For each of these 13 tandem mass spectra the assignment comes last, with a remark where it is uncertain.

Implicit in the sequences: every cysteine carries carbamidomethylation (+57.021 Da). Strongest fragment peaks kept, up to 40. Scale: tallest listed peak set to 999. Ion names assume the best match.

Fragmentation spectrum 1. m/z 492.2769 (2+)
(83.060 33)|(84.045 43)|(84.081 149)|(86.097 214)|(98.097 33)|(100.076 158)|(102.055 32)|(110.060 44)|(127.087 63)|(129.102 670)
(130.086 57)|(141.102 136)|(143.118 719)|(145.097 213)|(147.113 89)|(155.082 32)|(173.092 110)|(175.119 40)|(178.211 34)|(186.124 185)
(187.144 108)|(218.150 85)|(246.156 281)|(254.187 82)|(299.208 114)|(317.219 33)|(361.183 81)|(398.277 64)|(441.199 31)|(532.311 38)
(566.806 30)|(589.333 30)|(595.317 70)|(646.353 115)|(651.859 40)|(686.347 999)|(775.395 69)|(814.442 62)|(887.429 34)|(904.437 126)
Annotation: no assignments
Interpretation: unidentified

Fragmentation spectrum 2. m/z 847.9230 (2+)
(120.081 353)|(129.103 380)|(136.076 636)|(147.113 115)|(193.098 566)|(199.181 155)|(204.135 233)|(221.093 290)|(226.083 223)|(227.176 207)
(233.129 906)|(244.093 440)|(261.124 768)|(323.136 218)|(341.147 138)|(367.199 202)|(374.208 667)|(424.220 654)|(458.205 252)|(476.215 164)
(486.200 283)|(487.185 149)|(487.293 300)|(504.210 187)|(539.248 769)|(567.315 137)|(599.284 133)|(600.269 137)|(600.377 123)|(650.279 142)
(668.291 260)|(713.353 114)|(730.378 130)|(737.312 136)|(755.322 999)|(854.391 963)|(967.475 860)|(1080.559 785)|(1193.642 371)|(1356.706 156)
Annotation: no assignments
Interpretation: none found

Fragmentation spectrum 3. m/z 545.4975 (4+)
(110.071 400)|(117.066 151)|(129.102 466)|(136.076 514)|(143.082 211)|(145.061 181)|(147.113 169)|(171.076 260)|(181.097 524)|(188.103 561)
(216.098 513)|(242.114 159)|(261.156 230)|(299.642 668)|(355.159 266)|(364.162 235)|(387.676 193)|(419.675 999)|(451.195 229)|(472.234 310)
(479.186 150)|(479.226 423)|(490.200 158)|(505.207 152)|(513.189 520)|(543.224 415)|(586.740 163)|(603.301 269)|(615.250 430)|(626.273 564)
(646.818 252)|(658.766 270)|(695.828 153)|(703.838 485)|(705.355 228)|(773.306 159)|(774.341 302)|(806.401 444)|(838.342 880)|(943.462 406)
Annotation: y(1) +K = 147.113; y(2) +N = 261.156; y(6) = 705.355; y(7) +T = 806.401; y(8) +H = 943.462; y(8) 2+ = 472.234; y(10) 2+ +YV = 603.301; y(11) 2+ +S = 646.818; y(12) 2+ +N = 703.838; b(2) +SG = 145.061; b(5) +CHA = 513.189; b(6) +I = 626.273; b(7) +M(+15.99) = 773.306; y(1)-H2O = 129.102; b(9)-NH3 2+ = 479.186; a(2) = 117.066; immonium H = 110.071; immonium Y = 136.076
Interpretation: SGCHAIM(+15.99)NSYVHTSNDKNK
Confidence in the match: confident, 99%
Modifications: oxidation on M7; Explained intensity: 42%; Residues the ladder does not order: S1-G2, C3-A5, Y10-V11, S14-K17

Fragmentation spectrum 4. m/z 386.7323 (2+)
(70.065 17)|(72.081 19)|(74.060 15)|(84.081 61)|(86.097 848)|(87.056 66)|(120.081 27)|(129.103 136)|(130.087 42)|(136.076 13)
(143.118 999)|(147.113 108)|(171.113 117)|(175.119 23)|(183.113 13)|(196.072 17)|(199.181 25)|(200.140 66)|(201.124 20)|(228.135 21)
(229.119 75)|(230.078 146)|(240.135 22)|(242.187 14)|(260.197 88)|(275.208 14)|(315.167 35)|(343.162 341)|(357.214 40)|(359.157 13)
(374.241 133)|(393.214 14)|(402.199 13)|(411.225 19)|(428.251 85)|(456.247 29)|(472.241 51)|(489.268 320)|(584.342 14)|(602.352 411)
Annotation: y(6) = 602.352; b(1) +(+42.01)-K = 171.113; b(2) +G = 228.135; b(3) +N(+0.98) = 343.162; b(4) +I = 456.247; b(5) +K = 584.342; a(1) = 143.118; a(2) = 200.140; a(3) = 315.167; a(4) = 428.251; int N(+0.98)I-CO = 201.124; int N(+0.98)I = 229.119; int IK = 242.187; int N(+0.98)IK = 357.214; immonium K-NH3 = 84.081; immonium L/I = 86.097
Interpretation: (+42.01)-KGN(+0.98)IKGI
Confidence in the match: confident, 99%
Modifications: acetylation on the N-terminus and deamidation on N3; Explained intensity: 70%; Residues the ladder does not order: G6-I7

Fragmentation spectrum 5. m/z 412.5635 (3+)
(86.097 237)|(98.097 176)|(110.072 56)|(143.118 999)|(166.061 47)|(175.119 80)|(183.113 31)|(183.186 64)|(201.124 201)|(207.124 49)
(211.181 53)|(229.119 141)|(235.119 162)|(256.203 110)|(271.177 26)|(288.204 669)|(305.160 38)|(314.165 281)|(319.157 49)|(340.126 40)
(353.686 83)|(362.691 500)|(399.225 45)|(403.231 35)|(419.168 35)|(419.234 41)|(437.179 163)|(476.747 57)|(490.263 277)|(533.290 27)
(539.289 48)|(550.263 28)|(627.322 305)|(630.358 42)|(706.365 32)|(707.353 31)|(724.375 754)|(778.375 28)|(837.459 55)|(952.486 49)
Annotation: y(1) +R = 175.119; y(2) +L = 288.204; y(4) +DS = 490.263; y(6) +FS = 724.375; y(6) 2+ = 362.691; y(7) +I = 837.459; y(7) 2+ = 419.234; y(2)-NH3 = 271.177; y(6)-H2O = 706.365; y(6)-NH3 = 707.353; y(6)-H2O 2+ = 353.686; int SL-H2O = 183.113; int SL = 201.124; int FSDS = 437.179; immonium L/I = 86.097
Interpretation: (+42.01)-IIEIFSDSLR with an M+1 precursor
Confidence in the match: probable, 95%
Modifications: acetylation on the N-terminus; Explained intensity: 52%; Residues the ladder does not order: I1-E3, F5-S6, D7-S8

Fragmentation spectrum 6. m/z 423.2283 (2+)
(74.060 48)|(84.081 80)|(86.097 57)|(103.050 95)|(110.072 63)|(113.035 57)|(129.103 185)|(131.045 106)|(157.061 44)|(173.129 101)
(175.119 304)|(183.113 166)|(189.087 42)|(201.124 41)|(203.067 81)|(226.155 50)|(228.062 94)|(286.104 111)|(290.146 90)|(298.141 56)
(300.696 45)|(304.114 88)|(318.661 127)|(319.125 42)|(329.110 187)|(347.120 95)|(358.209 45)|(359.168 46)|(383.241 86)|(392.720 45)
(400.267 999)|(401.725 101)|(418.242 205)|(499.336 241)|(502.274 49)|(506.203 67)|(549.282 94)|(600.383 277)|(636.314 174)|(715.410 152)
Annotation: y(1) +R = 175.119; y(3) +PK = 400.267; y(4) +V = 499.336; y(5) +T = 600.383; y(5) 2+ = 300.696; y(6) +D = 715.410; y(6) 2+ = 358.209; y(3)-NH3 = 383.241; int TV-CO = 173.129; int TV-H2O = 183.113; int TV = 201.124; int PK = 226.155; immonium T = 74.060; immonium K-NH3 = 84.081
Interpretation: (+42.01)-SDTVPKR with an M+1 precursor
Confidence in the match: probable, 90%
Modifications: acetylation on the N-terminus; Explained intensity: 52%; Residues the ladder does not order: P5-K6

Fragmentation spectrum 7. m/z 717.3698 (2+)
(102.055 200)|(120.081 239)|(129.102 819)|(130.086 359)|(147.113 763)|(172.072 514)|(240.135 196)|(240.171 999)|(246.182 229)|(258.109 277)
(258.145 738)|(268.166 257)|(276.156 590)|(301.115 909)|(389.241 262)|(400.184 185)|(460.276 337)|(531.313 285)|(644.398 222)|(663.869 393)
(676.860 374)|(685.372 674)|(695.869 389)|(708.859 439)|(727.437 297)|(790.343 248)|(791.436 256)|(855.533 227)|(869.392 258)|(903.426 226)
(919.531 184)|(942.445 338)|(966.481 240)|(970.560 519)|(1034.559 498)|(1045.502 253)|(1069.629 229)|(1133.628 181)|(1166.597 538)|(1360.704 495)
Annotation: y(1) +K = 147.113; y(2) +E = 276.156; y(3) +I = 389.241; y(4) +A = 460.276; y(5) +A = 531.313; y(6) +I = 644.398; y(7) +M(+15.99) = 791.436; y(8) +K = 919.531; y(9) +D = 1034.559; y(10) +V = 1133.628; y(1)-H2O = 129.102; y(1)-NH3 = 130.086; y(2)-H2O = 258.145; y(7)-CH4SO = 727.437; y(8)-CH4SO = 855.533; y(9)-CH4SO = 970.560; y(10)-CH4SO = 1069.629; immonium E = 102.055
Interpretation: (+42.01)-GAEVDKM(+15.99)IAAIEK with an M+1 precursor
Confidence in the match: probable, 90%
Modifications: acetylation on the N-terminus and oxidation on M7; Explained intensity: 45%; Residues the ladder does not order: G1-E3

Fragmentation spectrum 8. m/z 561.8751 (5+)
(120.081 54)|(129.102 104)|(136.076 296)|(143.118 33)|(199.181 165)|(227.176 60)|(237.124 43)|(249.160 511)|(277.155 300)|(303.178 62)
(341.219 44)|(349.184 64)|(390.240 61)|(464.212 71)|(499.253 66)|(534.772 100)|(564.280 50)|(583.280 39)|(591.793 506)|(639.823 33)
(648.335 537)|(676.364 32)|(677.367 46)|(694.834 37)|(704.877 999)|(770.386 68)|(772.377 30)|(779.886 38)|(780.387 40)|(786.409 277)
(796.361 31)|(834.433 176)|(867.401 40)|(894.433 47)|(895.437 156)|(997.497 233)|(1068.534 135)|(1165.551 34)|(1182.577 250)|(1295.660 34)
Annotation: no assignments
Interpretation: none found

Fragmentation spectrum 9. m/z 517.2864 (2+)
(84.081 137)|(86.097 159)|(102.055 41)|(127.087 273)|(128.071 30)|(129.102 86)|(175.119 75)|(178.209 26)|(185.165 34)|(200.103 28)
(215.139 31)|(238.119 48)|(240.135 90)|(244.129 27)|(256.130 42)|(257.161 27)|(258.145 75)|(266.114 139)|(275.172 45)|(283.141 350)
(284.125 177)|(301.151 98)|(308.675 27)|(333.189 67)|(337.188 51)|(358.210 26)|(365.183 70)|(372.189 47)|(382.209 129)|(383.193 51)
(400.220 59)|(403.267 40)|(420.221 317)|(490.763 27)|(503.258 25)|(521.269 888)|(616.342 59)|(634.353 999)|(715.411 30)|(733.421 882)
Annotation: no assignments
Interpretation: no confident match

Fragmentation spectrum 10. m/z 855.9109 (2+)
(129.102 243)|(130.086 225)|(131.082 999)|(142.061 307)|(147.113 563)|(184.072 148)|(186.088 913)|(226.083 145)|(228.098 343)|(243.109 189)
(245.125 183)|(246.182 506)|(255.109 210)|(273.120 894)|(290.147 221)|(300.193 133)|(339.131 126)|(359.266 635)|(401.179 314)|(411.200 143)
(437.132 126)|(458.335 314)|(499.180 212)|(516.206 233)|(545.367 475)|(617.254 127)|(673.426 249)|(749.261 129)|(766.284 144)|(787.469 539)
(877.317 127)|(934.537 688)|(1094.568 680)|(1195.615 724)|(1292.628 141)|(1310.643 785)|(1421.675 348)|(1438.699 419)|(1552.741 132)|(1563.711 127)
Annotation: no assignments
Interpretation: unidentified

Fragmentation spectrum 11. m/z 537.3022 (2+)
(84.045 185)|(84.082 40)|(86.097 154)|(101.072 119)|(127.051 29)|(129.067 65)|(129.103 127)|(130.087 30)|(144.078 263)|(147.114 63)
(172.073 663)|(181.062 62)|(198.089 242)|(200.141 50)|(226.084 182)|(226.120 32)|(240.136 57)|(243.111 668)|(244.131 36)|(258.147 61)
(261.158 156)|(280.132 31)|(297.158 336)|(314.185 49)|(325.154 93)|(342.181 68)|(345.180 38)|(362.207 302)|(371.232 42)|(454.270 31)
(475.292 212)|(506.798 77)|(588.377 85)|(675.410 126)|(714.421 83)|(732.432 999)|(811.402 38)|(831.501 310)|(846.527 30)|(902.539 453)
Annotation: y(1) +K = 147.114; y(2) +N = 261.158; y(3) +T = 362.207; y(4) +L = 475.292; y(5) +I = 588.377; y(6) +S = 675.410; y(7) +G = 732.432; y(8) +V = 831.501; y(9) +A = 902.539; y(1)-H2O = 129.103; y(1)-NH3 = 130.087; y(2)-NH3 = 244.131; y(3)-NH3 = 345.180; y(7)-H2O = 714.421; int GSI-H2O = 240.136; int GSI = 258.147; int GSIL = 371.232; immonium K-NH3 = 84.082; immonium L/I = 86.097
Interpretation: (+42.01)-Q(+0.98)AVGSILTNK
Confidence in the match: possible, 45%
Also possible: (+42.01)-QAVGSILTNK with an M+1 precursor (possible, 40%)
The 1 Da shift has two readings: isotope or deamidation.

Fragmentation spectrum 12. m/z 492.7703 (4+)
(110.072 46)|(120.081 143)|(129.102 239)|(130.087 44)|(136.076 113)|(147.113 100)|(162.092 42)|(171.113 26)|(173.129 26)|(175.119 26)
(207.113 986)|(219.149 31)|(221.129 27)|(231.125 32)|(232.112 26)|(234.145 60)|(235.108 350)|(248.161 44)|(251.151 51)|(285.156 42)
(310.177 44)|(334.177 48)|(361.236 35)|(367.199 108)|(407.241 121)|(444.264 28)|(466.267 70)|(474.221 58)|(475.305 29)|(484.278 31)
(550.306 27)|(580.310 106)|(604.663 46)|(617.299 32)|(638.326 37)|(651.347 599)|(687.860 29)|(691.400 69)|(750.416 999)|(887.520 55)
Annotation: no assignments
Interpretation: no reliable match

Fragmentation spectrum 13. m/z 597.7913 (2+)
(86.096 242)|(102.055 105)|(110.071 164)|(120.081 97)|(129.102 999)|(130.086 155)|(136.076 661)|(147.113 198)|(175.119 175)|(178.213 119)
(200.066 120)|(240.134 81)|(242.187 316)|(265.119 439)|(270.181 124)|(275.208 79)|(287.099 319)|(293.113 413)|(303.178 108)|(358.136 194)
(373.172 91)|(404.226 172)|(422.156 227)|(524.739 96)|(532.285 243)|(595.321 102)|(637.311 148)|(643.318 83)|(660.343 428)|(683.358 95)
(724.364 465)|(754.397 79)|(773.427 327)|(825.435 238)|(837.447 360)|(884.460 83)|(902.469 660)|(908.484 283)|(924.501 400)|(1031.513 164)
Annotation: no assignments
Interpretation: unidentified

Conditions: Biological source: Borreliella burgdorferi.